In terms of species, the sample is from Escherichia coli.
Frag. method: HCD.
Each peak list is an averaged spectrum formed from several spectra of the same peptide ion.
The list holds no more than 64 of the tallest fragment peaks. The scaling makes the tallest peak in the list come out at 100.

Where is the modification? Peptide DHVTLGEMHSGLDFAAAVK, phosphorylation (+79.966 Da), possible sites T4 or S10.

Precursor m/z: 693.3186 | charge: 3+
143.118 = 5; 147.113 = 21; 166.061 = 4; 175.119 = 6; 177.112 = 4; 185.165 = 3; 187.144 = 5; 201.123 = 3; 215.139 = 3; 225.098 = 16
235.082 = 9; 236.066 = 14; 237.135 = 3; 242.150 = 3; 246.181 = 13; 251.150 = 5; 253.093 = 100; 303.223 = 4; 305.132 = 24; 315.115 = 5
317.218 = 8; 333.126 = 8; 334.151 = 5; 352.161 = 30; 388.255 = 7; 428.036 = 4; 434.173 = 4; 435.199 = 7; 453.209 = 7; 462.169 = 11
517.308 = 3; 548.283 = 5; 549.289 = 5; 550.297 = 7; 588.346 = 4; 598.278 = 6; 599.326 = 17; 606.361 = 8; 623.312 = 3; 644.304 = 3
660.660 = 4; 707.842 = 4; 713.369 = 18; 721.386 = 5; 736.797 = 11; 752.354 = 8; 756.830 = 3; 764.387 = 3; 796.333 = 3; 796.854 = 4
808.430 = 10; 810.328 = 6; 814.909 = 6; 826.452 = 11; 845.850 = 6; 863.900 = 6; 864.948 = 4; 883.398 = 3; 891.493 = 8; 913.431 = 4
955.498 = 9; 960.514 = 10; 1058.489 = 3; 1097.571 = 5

There is a fit between b4 at 453.209, y11²⁺ at 598.278 and b7 at 752.354 and S10, and none between b4 at 453.209, y11²⁺ at 598.278 and b7 at 752.354 and T4. The modification is on S10: DHVTLGEMHS(+79.97)GLDFAAAVK.

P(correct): 0.99
Peak assignments:
- b2, 253.093
- b3, 352.161
- y1, 147.113
- a2, 225.098
- y2, 246.181
- b13²⁺, 736.797
- y10-H3PO4, 960.514
- b2-H2O, 235.082
- y3, 317.218
- b7, 752.354
- y9, 891.493
- y6, 606.361
- b4-H2O, 435.199
- b4, 453.209
- y4, 388.255
- b15²⁺, 845.850
- y16-H3PO4²⁺, 814.909
- b14²⁺, 810.328
- y11²⁺, 598.278
- y16²⁺, 863.900
- y11-H3PO4²⁺, 549.289
- y11-H3PO4, 1097.571
- b5-H2O, 548.283
- TL-CO internal, 187.144
- b3-H2O, 334.151
- y7, 721.386
- y14-H3PO4²⁺, 707.842
- b15-H3PO4²⁺, 796.854
- y17²⁺, 913.431
- precursor-H3PO4³⁺, 660.660
- HV internal, 237.135
- y15-H3PO4²⁺, 764.387
- b8, 883.398
- y10, 1058.489
- b6, 623.312
- VT internal, 201.123
- AAV internal, 242.150
- TL internal, 215.139
- y14²⁺, 756.830